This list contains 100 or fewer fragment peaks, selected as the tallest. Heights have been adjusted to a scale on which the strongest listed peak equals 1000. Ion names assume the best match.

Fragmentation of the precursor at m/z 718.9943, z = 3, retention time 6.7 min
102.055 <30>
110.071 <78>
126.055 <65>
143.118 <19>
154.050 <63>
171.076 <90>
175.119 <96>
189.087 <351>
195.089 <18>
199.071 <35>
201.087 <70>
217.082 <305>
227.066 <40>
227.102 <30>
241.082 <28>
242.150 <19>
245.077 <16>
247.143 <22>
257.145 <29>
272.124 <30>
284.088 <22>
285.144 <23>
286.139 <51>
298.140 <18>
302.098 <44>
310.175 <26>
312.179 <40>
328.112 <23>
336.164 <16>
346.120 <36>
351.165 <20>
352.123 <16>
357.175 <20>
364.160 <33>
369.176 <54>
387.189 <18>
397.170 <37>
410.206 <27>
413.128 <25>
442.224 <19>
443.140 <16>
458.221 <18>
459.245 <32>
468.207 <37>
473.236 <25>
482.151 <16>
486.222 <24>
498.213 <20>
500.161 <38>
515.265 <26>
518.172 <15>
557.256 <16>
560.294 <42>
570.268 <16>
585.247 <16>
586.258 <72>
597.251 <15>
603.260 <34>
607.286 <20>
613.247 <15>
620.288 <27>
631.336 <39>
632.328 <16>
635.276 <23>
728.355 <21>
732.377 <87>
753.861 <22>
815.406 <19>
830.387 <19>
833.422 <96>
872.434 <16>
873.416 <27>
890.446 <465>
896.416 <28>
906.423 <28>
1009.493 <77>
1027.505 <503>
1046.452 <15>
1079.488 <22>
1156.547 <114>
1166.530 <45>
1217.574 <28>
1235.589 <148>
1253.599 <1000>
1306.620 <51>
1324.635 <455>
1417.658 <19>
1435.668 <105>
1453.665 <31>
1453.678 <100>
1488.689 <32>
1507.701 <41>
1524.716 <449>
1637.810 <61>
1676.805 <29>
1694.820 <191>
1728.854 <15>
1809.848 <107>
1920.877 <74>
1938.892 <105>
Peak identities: Imm-E (102.055) | Imm-H (110.071) | y1 (175.119) | a2 (189.087) | internal-HG (195.089) | b2-H2O (199.071) | internal-AE (201.087) | b2 (217.082) | internal-ED-H2O (227.066) | internal-PE (227.102) | internal-GLA (242.150) | internal-ED (245.077) | internal-AEA (272.124) | internal-EDG-H2O (284.088) | internal-DGL (286.139) | internal-EAP (298.140) | internal-EDG (302.098) | y2 (312.179) | b3-H2O (328.112) | b3 (346.120) | internal-DGLA (357.175) | internal-PEH (364.160) | internal-AEAP (369.176) | y3-NH3 (442.224) | b4-H2O (443.140) | y3 (459.245) | b5-H2O (500.161) | b5 (518.172) | y4 (560.294) | y10-NH3^2 (570.268) | b6-H2O (613.247) | y5 (631.336) | y6 (732.377) | y14-H2O^2 (753.861) | y7 (833.422) | y8-H2O (872.434) | y8-NH3 (873.416) | y8 (890.446) | y17-H2O^2 (896.416) | y9-H2O (1009.493) | y9 (1027.505) | y10 (1156.547) | y11-H2O (1235.589) | y11 (1253.599) | y12-H2O (1306.620) | y12 (1324.635) | y13-H2O (1435.668) | y13 (1453.678) | y14-NH3 (1507.701) | y14 (1524.716) | y15 (1637.810) | y16-H2O (1676.805) | y16 (1694.820) | y17 (1809.848) | y18-H2O (1920.877) | y18 (1938.892)
Candidate: SEEDGLAEAPEHGTTATFHR
Chance of being right: 99%
Runners-up: -
PTMs: none
Formula: C90H135N27O35
Precursor error: -0.1 ppm
Explained intensity: 83%
Cleavages seen: 18 of 19
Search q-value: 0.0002
Measured neutral mass: 2153.961 Da
Order taken from the database: S1-E2

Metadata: The protease used was trypsin. Source instrument: Orbitrap Fusion Lumos.